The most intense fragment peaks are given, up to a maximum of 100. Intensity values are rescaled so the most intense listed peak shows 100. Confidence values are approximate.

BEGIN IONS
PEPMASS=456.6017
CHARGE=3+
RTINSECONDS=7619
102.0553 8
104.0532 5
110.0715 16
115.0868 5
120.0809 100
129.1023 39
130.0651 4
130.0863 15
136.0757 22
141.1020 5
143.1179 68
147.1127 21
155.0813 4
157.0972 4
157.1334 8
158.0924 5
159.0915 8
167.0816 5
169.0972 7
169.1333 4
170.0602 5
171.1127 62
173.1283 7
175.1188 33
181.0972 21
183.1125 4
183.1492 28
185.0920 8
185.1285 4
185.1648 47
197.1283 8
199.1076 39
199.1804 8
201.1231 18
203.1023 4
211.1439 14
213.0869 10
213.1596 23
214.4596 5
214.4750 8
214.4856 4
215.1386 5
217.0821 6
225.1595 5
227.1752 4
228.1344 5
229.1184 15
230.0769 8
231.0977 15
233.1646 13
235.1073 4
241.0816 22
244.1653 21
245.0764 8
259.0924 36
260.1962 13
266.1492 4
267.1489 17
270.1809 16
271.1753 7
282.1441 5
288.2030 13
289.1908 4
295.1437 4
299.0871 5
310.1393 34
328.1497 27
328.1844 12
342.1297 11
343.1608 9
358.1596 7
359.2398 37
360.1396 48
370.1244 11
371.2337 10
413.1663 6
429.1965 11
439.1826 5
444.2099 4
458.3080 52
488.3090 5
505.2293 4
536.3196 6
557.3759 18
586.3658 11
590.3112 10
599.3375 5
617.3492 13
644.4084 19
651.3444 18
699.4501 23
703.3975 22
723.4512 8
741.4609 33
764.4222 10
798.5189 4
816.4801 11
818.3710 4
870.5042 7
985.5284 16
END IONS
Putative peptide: GIVLDEPSVVAIR
Match confidence: 0.99
Competing matches: none
Mods: none
Formula: C61H106N16O19
Precursor error: +0.9 ppm
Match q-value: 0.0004
Measured neutral mass: 1366.783 Da
Order taken from the database: G1-I2
Annotated peaks: 175.1188 -> y1 | 288.2030 -> y2 | 359.2398 -> y3 | 458.3080 -> y4 | 557.3759 -> y5 | 644.4084 -> y6 | 741.4609 -> y7 | 371.2337 -> y7++ | 870.5042 -> y8 | 985.5284 -> y9 | 171.1127 -> b2 | 270.1809 -> b3 | 158.0924 -> y1-NH3 | 271.1753 -> y2-NH3 | 723.4512 -> y7-H2O | 143.1179 -> a2 | 328.1844 -> VLD internal | 342.1297 -> DEP internal | 358.1596 -> LDE internal | 102.0553 -> immonium E

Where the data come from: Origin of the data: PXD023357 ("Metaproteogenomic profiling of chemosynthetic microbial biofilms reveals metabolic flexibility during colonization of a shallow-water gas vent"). Experimental condition: organism: microbial mat metagenome (Epsilon- and Gammaproteobacteria); material: filamentous microbial biofilm; setting: shallow-water marine gas vent, about 3 m depth; extract: total protein, Laemmli buffer and urea, in-gel trypsin digest; method: label-free nanoLC-MS/MS, C18, Q Exactive HF, data-dependent acquisition. The proteins had been digested by trypsin.